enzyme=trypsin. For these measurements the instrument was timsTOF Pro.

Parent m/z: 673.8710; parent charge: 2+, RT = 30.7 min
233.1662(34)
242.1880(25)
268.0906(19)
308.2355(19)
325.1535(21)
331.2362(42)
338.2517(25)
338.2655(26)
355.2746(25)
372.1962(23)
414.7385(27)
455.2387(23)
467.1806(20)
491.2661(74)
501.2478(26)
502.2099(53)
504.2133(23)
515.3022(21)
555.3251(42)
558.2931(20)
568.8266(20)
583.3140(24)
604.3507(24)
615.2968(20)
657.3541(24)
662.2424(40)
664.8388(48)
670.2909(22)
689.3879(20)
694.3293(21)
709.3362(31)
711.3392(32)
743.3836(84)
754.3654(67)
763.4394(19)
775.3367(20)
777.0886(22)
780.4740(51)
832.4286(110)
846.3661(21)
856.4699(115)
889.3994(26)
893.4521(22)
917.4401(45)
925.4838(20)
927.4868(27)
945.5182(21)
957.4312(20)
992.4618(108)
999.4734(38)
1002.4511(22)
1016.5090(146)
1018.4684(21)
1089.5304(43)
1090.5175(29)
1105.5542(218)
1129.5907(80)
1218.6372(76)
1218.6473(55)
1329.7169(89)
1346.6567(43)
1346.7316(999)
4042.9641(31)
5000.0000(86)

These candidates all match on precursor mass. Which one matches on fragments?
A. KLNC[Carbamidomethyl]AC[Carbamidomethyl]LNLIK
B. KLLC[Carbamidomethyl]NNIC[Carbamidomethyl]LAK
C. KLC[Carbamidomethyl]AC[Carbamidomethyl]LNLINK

Candidate B: KLLC[Carbamidomethyl]NNIC[Carbamidomethyl]LAK.

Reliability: confident, 99%
Explained peaks:
242.1880	b2
331.2362	y3
355.2746	b3
372.1962	b6 2+
491.2661	y4
501.2478	LLC[Carbamidomethyl]N internal
502.2099	LC[Carbamidomethyl]NN internal
515.3022	b4
604.3507	y5
743.3836	b6
832.4286	y7
856.4699	b7
992.4618	y8
999.4734	b8-NH3
1016.5090	b8
1105.5542	y9
1129.5907	b9
1218.6372	y10
1346.7316	precursor